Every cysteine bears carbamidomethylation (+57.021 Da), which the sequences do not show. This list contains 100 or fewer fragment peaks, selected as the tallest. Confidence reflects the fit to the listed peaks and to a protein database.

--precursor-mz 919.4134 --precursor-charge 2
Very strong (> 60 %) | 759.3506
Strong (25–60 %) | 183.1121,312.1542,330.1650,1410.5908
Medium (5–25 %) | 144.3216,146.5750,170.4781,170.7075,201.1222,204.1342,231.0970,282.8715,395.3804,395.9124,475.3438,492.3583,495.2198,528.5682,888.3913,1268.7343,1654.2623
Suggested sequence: VTEVFDCVEPDDVEGK (90%)
Chemical formula: C78H120N18O31S
Calculated monoisotopic mass: 1836.8088 Da
Matched intensity: 54%
Backbone bonds with an ion: 5 of 15
Source protein: Histone acetyltransferase type B catalytic subunit (HAT1, A0A671YRA1)
Residues: 86-101
Peak identities: b2-H2O 183.1121; b2 201.1222; y2 204.1342; internal TE 231.0970; b3-H2O 312.1542; b3 330.1650; y7 759.3506; y8 888.3913

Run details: The specimen is from Sparus aurata. Peptides were produced with trypsin as the protease. Measurements were performed with Q Exactive as the instrument.